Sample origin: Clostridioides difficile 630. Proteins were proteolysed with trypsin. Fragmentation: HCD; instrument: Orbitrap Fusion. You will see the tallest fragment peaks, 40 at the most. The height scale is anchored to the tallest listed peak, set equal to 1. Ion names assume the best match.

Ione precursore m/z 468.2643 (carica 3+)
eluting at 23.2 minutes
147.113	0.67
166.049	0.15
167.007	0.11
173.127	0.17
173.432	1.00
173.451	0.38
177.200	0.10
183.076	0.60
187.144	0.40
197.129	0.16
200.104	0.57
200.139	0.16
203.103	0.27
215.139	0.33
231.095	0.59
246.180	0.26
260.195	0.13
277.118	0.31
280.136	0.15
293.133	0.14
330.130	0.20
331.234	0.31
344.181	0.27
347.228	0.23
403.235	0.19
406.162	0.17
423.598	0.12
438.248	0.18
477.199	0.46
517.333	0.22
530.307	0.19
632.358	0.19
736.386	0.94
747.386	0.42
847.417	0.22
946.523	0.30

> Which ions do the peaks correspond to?
y1 147.113; a2 187.144; b2-H2O 197.129; b2 215.139; y2 246.180; b3 344.181; y3 347.228; y8++ 438.248; y5 517.333; y10++ 530.307; y6 632.358; y7 747.386; y9 946.523

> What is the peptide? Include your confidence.
ITELAKDN[+0.9840]GITVK
Confidence in the match: 99%

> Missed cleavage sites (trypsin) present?
1; cleavage was missed after K6.